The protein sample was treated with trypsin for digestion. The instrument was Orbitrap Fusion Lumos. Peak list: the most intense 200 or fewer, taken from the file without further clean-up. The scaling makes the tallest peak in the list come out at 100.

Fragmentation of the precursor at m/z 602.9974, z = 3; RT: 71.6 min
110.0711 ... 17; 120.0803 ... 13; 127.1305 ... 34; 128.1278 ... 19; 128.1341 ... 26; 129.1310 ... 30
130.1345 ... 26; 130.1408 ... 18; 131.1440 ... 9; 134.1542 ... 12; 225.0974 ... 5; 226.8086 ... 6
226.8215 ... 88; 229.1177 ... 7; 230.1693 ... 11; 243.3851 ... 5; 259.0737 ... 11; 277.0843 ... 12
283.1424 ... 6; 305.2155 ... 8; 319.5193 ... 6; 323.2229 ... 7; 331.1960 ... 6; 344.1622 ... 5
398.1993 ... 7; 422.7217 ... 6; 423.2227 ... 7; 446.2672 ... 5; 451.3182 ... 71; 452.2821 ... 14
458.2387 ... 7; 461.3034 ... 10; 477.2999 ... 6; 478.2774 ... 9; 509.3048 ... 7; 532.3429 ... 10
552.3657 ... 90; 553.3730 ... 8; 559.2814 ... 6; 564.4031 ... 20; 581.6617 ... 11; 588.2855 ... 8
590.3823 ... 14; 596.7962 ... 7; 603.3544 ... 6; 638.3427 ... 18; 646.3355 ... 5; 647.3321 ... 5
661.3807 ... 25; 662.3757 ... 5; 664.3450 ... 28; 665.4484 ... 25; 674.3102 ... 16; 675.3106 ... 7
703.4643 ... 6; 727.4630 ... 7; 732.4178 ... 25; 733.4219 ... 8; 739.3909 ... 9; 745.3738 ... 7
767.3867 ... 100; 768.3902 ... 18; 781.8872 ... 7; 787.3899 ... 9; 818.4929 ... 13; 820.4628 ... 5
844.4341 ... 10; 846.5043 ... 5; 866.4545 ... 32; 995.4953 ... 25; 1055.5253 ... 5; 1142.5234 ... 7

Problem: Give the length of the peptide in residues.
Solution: Peptide length = 10 residues.

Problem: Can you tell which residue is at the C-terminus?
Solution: K, that is, lysine.

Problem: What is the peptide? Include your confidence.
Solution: [TMTpro]-FGEEVEM[Oxidation]ITK[TMTpro] (secure)

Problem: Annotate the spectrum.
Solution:
- 120.0803: Imm-F
- 127.1305: reporter ion
- 128.1278: reporter ion
- 128.1341: reporter ion
- 129.1310: reporter ion
- 130.1345: reporter ion
- 130.1408: reporter ion
- 131.1440: reporter ion
- 134.1542: reporter ion
- 229.1177: int EV
- 259.0737: int EM[Oxidation]-H2O
- 277.0843: int EM[Oxidation]
- 305.2155: tag ion
- 451.3182: y1
- 452.2821: b1
- 509.3048: b2
- 552.3657: y2
- 553.3730: y2 iso1
- 581.6617: precursor-CH4SO(3+)
- 638.3427: b3
- 665.4484: y3
- 739.3909: a4
- 767.3867: b4
- 768.3902: b4 iso1
- 866.4545: b5
- 995.4953: b6
- 1142.5234: b7

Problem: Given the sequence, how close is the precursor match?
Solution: The mass error is -1.5 ppm, as the calculated m/z is 602.9983.

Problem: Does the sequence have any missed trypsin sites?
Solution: None present.

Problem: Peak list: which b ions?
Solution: b1, b2, b3, b4, b5, b6 and b7.